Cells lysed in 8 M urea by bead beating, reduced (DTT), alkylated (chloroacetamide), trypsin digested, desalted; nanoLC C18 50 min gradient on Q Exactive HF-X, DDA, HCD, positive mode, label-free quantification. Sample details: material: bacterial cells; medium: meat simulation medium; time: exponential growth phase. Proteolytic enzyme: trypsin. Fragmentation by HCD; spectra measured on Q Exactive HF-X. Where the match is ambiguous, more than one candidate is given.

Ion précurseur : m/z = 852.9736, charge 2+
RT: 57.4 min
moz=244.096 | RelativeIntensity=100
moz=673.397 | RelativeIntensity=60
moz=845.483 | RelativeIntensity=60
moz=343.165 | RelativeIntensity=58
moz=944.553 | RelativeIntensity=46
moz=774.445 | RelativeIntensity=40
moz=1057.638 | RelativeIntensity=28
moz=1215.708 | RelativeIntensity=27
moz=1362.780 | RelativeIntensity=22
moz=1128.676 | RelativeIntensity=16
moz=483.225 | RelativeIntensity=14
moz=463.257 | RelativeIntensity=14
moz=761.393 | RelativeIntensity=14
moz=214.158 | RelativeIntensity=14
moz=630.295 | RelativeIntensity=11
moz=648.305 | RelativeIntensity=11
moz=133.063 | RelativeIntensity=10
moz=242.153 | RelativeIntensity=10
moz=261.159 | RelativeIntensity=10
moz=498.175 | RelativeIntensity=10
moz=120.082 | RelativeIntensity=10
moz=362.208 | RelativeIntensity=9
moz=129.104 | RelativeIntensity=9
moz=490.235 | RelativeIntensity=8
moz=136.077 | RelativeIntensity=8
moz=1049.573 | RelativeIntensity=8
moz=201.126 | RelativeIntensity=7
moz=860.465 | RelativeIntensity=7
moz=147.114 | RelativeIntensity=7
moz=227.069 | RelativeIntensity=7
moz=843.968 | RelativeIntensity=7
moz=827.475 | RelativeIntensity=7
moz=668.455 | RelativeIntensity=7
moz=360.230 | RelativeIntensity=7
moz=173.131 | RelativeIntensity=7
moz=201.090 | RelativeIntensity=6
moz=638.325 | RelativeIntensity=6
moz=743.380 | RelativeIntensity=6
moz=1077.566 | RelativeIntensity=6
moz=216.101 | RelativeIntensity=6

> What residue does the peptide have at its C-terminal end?
It is lysine (K).

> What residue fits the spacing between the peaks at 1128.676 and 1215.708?
Subtraction gives 87.032, which matches the residue mass of serine (S) (87.032).

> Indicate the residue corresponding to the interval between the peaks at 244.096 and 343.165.
The two peaks differ by 99.069; this matches valine (V), residue mass 99.068.

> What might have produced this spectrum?
DQVFSALVATPLTNTK [near certain, 99%]

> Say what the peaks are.
b2+ (244.096), y6+ (673.397), y8+ (845.483), b3+ (343.165), y9+ (944.553), y7+ (774.445), y10+ (1057.638), y12+ (1215.708), y13+ (1362.780), y11+ (1128.676), y4+ (463.257), b7+ (761.393), b6-H2O+ (630.295), b6+ (648.305), F immonium (120.082), y3+ (362.208), y1-H2O+ (129.104), b4+ (490.235), b8+ (860.465), y1+ (147.114), b2-NH3+ (227.069), precursor-H2O++ (843.968), y8-H2O+ (827.475), b7-H2O+ (743.380), a2+ (216.101)

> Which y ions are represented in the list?
y1, y3, y4, y6, y7, y8, y9, y10, y11, y12 and y13.

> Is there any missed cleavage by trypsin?
There are none.

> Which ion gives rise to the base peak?
The ion observed at m/z 244.096 is b2+. It represents the first 2 residues (DQ), charge 1+.